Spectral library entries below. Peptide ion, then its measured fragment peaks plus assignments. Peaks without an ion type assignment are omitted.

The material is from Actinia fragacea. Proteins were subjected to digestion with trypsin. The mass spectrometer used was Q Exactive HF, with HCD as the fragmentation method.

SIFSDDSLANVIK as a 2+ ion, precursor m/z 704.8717
	120.081 / 64 = immonium F
	129.103 / 6 = y1-H2O
	130.087 / 4 = y1-NH3
	147.113 / 10 = y1
	173.129 / 100 = a2
	186.088 / 3 = int. AN
	201.124 / 44 = b2
	203.066 / 2 = int. SD
	207.113 / 12 = int. FS-CO
	217.098 / 1 = int. FS-H2O
	235.108 / 10 = int. FS
	242.187 / 5 = y2-H2O
	260.197 / 6 = y2
	285.156 / 4 = int. ANV
	316.150 / 2 = int. DSL
	318.093 / 2 = int. SDD
	332.124 / 2 = int. FSD-H2O
	348.192 / 3 = b3
	350.135 / 2 = int. FSD
	359.265 / 4 = y3
	398.239 / 2 = int. LANV
	405.126 / 2 = int. SDDS
	465.162 / 3 = int. FSDD
	473.308 / 9 = y4
	544.345 / 12 = y5
	657.427 / 6 = y6
	744.461 / 11 = y7
	859.491 / 11 = y8
	974.513 / 21 = y9
	1043.533 / 3 = y10-H2O
	1044.519 / 3 = y10-NH3
	1061.546 / 35 = y10
	1208.613 / 29 = y11
Confidence: 99%

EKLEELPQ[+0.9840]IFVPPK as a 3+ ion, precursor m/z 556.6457
	102.055 / 22 = a1
	120.080 / 44 = immonium F
	129.102 / 36 = y1-H2O
	130.086 / 7 = y1-NH3
	147.112 / 20 = y1
	240.133 / 6 = b2-H2O
	244.164 / 22 = y2
	258.144 / 7 = b2
	340.184 / 6 = int. ELP
	341.216 / 100 = y3
	353.217 / 8 = b3-H2O
	371.228 / 6 = b3
	440.285 / 8 = y4
	463.766 / 13 = y8²⁺
	482.258 / 9 = b4-H2O
	487.251 / 6 = int. PQ[+0.9840]IF
	587.349 / 11 = y5
	611.299 / 10 = b5-H2O
	629.310 / 6 = b5
	700.434 / 10 = y6
	724.385 / 6 = b6-H2O
	742.391 / 11 = b6
	752.414 / 6 = b13-H2O²⁺
	968.485 / 8 = b8
Confidence: 98%

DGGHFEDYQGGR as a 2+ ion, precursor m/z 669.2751
	101.071 / 9 = immonium Q
	102.055 / 5 = immonium E
	110.071 / 53 = immonium H
	136.075 / 9 = immonium Y
	158.092 / 6 = y1-NH3
	173.055 / 5 = b2
	175.118 / 9 = y1
	252.108 / 6 = int. GGH
	289.160 / 11 = y3
	339.139 / 46 = a4
	367.134 / 42 = b4
	417.218 / 9 = y4
	514.202 / 13 = b5
	554.742 / 39 = y9²⁺
	580.280 / 36 = y5
	583.249 / 6 = y10²⁺
	611.761 / 14 = y11²⁺
	643.243 / 7 = b6
	660.266 / 18 = parent-H2O²⁺
	695.307 / 30 = y6
	758.267 / 12 = b7
	806.335 / 6 = y7-H2O
	824.349 / 55 = y7
	971.416 / 100 = y8
Confidence: 99%